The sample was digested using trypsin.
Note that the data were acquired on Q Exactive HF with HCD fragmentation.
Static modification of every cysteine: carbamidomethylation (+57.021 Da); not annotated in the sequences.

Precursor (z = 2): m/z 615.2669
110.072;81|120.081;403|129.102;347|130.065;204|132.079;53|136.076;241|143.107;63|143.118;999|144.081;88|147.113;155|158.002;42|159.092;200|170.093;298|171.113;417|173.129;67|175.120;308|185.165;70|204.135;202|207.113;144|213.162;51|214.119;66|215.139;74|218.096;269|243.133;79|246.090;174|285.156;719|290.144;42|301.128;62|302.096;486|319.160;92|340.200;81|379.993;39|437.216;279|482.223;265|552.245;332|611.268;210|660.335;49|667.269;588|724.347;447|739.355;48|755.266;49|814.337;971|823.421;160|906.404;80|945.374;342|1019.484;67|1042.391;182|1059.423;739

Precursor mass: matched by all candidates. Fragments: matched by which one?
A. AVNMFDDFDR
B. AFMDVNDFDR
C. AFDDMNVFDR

A.

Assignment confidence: almost certain, 99%
What each peak is:
- F immonium, 120.081
- a2+, 143.118
- b2+, 171.113
- y1+, 175.120
- internal-VN, 214.119
- internal-NM-CO, 218.096
- internal-NM, 246.090
- b3+, 285.156
- y2+, 290.144
- y3+, 437.216
- y4+, 552.245
- y5+, 667.269
- y6+, 814.337
- y7+, 945.374
- y8-NH3+, 1042.391
- y8+, 1059.423